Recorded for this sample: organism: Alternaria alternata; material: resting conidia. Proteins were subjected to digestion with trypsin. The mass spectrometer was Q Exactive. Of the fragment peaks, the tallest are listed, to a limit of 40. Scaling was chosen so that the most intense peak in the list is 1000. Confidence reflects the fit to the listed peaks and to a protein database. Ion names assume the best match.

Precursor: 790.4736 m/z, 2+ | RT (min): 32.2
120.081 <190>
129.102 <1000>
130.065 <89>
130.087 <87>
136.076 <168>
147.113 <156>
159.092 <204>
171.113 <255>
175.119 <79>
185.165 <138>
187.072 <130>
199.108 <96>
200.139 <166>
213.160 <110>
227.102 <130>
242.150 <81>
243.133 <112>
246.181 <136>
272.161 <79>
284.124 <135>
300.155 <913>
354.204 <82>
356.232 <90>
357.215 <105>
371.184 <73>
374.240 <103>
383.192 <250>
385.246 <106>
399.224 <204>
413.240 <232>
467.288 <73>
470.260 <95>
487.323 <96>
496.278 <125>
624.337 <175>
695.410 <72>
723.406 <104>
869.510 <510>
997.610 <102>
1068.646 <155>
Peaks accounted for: {"y1 +K": 147.11, "y2 +V": 246.18, "y3 +Q": 374.24, "y4 +I": 487.32, "y8": 869.51, "y9 +K": 997.61, "y10 +A": 1068.65, "b2 +IG": 171.11, "b3 +E": 300.16, "b4 +L": 413.24, "y1-H2O": 129.10, "y1-NH3": 130.09, "y3-H2O": 356.23, "y3-NH3": 357.22, "a3": 272.16, "a4": 385.25, "internal-LV-CO": 185.17, "internal-GE": 187.07, "internal-AK": 200.14, "internal-LV": 213.16, "internal-IQ": 242.15, "internal-EL": 243.13, "internal-PGE": 284.12, "internal-PGEV": 383.19, "internal-GELV": 399.22, "internal-EVIQ": 470.26, "internal-PGEVI": 496.28, "internal-PGEVIQ": 624.34}
Call: IGELVAKPGEVIQVK
Estimated confidence: 0.99
Alternative assignments: none in contention
Mods: none | Molecular formula: C72H126N18O21 | Calculated monoisotopic mass: 1578.9345 Da | Precursor mass error: -1.2 ppm | Share of listed intensity explained: 81% | Bond coverage: 10 of 14